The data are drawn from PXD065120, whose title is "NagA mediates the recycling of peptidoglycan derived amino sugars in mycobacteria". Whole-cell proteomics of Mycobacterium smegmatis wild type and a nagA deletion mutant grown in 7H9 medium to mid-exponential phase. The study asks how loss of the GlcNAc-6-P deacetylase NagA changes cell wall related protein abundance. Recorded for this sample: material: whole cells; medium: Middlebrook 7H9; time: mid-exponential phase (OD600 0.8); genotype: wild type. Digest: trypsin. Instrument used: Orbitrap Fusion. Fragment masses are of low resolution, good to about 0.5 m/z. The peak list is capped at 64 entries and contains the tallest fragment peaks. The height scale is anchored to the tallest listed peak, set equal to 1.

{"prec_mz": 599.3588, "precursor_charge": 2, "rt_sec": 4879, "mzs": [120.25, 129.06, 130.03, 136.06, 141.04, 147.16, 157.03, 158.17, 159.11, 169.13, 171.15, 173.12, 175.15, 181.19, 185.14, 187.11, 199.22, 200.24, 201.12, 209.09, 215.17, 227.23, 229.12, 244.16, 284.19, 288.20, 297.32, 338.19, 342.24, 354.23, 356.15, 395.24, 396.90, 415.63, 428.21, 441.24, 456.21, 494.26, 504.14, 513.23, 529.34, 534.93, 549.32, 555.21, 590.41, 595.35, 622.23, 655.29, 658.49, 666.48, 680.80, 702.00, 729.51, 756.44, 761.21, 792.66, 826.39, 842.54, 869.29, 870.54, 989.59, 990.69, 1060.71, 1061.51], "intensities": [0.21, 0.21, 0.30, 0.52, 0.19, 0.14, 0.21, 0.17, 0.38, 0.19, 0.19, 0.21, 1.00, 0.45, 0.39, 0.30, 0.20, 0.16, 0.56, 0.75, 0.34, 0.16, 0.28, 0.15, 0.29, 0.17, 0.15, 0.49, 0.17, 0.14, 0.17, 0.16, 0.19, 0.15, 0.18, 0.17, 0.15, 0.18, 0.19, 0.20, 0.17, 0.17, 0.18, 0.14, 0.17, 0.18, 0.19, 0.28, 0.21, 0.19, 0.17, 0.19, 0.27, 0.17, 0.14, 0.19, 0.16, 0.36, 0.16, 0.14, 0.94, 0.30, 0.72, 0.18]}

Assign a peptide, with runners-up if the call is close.
* HAFLASLLGIR, probability 0.99

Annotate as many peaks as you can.
120.25 is imm F, 175.15 is y1, 181.19 is a2, 209.09 is b2, 288.20 is y2, 338.19 is b3-H2O, 356.15 is b3, 441.24 is a4, 590.41 is prec-H2O 2+, 658.49 is y6, 729.51 is y7, 842.54 is y8, 989.59 is y9, 990.69 is y9 isotope, 1060.71 is y10

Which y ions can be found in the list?
y1, y2, y6, y7, y8, y9 and y10.

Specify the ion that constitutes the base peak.
For m/z 175.15, the assignment is y1: the last residue (R), charge 1+.